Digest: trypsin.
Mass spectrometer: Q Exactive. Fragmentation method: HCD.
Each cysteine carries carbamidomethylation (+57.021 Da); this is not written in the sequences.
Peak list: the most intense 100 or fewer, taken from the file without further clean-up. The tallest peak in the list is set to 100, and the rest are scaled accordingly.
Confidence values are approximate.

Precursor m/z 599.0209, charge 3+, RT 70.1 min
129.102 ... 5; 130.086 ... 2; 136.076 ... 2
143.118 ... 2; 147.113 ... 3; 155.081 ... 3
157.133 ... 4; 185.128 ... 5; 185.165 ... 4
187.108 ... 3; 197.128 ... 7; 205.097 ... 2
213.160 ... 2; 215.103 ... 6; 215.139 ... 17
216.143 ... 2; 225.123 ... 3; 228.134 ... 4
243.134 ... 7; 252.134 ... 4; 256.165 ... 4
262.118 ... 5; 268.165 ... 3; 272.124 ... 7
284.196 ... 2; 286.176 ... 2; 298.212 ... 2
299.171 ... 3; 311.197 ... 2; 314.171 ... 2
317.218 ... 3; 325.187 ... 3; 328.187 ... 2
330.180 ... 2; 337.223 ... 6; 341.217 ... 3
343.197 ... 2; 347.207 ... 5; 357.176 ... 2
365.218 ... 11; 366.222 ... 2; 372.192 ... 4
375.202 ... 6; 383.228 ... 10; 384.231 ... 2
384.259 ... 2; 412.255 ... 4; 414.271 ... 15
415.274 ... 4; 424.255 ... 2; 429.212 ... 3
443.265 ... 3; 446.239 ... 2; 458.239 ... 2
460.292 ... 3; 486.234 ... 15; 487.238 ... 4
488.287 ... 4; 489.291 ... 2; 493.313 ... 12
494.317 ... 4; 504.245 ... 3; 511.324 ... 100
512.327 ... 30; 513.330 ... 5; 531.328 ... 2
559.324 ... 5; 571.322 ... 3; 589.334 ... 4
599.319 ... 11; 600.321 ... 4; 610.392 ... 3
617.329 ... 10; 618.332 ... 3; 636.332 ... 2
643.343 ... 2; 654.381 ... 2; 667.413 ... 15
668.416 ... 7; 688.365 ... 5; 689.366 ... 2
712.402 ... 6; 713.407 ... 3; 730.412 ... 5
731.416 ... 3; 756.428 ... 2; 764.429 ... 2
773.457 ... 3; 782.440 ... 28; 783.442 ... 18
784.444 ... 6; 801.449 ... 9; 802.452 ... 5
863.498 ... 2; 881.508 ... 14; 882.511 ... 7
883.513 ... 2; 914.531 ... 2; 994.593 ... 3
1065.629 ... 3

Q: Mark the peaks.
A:
  129.102 y1-H2O
  130.086 y1-NH3
  147.113 y1
  155.081 int PG
  157.133 int IA-CO
  185.128 int IA
  185.165 int IV-CO
  187.108 int VD-CO
  197.128 int VP
  205.097 int FG
  213.160 int IV
  215.103 int VD
  215.139 a2
  216.143 a2 iso1
  225.123 b2-H2O
  228.134 int GGL
  243.134 b2
  252.134 int PPG
  256.165 y5++
  262.118 int FGG
  268.165 int PGI
  272.124 int VDG
  284.196 int GLI
  298.212 int LIA
  317.218 y3
  328.187 int IVD
  341.217 int GGLI
  365.218 int PPGI
  366.222 int PPGI iso1
  372.192 b3-H2O
  375.202 int LFGG
  414.271 y4
  415.274 y4 iso1
  429.212 b4-H2O
  486.234 b5-H2O
  487.238 b5-H2O iso1
  504.245 b5
  511.324 y5
  512.327 y5 iso1
  513.330 y5 iso2
  589.334 a6
  610.392 y6
  617.329 b6
  618.332 b6 iso1
  667.413 y7
  668.416 y7 iso1
  712.402 b7-H2O
  713.407 b7-H2O iso1
  730.412 b7
  731.416 b7 iso1
  764.429 y8-H2O
  773.457 a8
  782.440 y8
  783.442 y8 iso1
  784.444 y8 iso2
  801.449 b8
  802.452 b8 iso1
  863.498 y9-H2O
  881.508 y9
  882.511 y9 iso1
  883.513 y9 iso2
  914.531 b9
  994.593 y10
  1065.629 y11

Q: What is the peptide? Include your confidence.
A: ELFGGLIAIVDGVPPGIK
Est. probability: 0.99

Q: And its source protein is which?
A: Chorismate synthase (aroC, A3DDD8, Acetivibrio thermocellus), residues 32 to 49.

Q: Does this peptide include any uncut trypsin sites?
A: None present.